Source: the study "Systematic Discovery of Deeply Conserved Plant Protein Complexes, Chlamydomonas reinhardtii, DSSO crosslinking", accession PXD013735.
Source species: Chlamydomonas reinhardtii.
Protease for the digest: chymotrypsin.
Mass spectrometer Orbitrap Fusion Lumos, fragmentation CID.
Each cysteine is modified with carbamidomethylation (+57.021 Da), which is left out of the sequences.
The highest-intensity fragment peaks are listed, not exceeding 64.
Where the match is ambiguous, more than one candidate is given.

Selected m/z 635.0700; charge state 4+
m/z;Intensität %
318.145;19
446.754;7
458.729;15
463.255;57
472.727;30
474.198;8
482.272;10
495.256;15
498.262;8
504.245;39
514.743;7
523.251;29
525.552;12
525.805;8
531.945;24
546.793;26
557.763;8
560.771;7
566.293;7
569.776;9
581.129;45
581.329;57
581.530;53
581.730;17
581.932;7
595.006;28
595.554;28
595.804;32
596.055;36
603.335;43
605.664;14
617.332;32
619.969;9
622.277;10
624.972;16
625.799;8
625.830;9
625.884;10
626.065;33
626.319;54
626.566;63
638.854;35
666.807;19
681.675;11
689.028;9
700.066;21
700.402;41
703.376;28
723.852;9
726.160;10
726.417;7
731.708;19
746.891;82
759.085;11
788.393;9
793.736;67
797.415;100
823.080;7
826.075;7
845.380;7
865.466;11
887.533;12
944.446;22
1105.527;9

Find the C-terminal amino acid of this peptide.
Tyrosine [Y].

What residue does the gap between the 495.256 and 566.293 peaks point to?
The observed gap, 71.037, agrees with the residue mass of alanine (A), 71.037.

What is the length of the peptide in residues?
It has 23 residues.

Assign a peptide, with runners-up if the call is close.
{"ASWEKENVTSEALEAARVAANKY": 0.99}

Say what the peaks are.
446.75	y8^2
472.73	b8^2
474.20	b4
482.27	y9^2
495.26	y4
498.26	y14^3
514.74	b9-17^2
523.25	b9^2
531.95	y15^3
546.79	y10^2
557.76	b10-18^2
566.29	y5
595.55	y21^4
595.80	y21^4 13C
596.06	y21^4 13C2
603.34	y11^2
622.28	b11-18^2
624.97	b17^3
638.85	y12^2
666.81	b12^2
681.68	b19^3
703.38	y13^2
731.71	y20^3
746.89	y14^2
793.74	y21^3
797.42	y15^2
845.38	b7
944.45	b8